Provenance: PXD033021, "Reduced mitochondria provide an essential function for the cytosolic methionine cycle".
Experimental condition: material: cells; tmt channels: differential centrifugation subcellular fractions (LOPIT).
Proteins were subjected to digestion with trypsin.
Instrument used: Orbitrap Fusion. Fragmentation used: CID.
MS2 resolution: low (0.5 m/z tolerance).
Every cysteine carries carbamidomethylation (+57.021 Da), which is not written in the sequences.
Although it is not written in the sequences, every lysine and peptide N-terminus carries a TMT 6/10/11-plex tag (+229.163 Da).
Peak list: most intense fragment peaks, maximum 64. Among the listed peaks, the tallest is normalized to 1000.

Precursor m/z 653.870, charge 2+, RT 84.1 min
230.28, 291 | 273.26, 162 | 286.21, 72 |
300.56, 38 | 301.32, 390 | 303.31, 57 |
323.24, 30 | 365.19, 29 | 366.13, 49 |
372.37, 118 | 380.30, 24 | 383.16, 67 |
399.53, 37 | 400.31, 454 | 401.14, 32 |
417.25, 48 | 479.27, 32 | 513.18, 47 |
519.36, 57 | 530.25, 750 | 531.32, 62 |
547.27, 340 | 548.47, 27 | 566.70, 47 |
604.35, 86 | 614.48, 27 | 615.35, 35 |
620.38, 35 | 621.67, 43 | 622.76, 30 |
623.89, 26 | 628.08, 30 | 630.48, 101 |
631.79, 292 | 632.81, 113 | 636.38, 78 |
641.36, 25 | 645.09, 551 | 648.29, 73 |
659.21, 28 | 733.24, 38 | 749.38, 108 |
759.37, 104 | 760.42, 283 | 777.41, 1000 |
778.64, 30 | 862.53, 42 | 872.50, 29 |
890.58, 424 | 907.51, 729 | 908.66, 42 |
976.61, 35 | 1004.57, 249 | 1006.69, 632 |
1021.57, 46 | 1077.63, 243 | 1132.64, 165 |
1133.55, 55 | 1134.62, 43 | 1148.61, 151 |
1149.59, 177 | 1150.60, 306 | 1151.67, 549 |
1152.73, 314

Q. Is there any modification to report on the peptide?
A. None to report.

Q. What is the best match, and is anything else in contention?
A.
#1 AVFTELNQR	0.99

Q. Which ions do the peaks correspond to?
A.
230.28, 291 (?) | 273.26, 162 (a1) | 286.21, 72 (y2-NH3) |
300.56, 38 (?) | 301.32, 390 (b1) | 303.31, 57 (y2) |
323.24, 30 (?) | 365.19, 29 (?) | 366.13, 49 (?) |
372.37, 118 (a2) | 380.30, 24 (?) | 383.16, 67 (?) |
399.53, 37 (?) | 400.31, 454 (b2) | 401.14, 32 (b2 M+1) |
417.25, 48 (y3) | 479.27, 32 (?) | 513.18, 47 (?) |
519.36, 57 (a3) | 530.25, 750 (y4) | 531.32, 62 (y4 M+1) |
547.27, 340 (b3) | 548.47, 27 (?) | 566.70, 47 (?) |
604.35, 86 (?) | 614.48, 27 (?) | 615.35, 35 (?) |
620.38, 35 (a4) | 621.67, 43 (?) | 622.76, 30 (?) |
623.89, 26 (?) | 628.08, 30 (?) | 630.48, 101 (b4-H2O) |
631.79, 292 (?) | 632.81, 113 (?) | 636.38, 78 (?) |
641.36, 25 (y5-H2O) | 645.09, 551 (precursor-H2O^2+) | 648.29, 73 (b4) |
659.21, 28 (?) | 733.24, 38 (?) | 749.38, 108 (a5) |
759.37, 104 (b5-H2O) | 760.42, 283 (y6) | 777.41, 1000 (b5) |
778.64, 30 (?) | 862.53, 42 (a6) | 872.50, 29 (b6-H2O) |
890.58, 424 (b6) | 907.51, 729 (y7) | 908.66, 42 (y7 M+1) |
976.61, 35 (a7) | 1004.57, 249 (b7) | 1006.69, 632 (y8) |
1021.57, 46 (?) | 1077.63, 243 (?) | 1132.64, 165 (b8) |
1133.55, 55 (b8 M+1) | 1134.62, 43 (?) | 1148.61, 151 (?) |
1149.59, 177 (?) | 1150.60, 306 (?) | 1151.67, 549 (?) |
1152.73, 314 (?)

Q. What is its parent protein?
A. ERBB-3 BINDING PROTEIN 1 (PAPYR_8289, A0ABQ8UAZ9), residues 341 to 349.

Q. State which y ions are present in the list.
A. y2, y3, y4, y6, y7 and y8.

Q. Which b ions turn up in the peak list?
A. b1, b2, b3, b4, b5, b6, b7 and b8.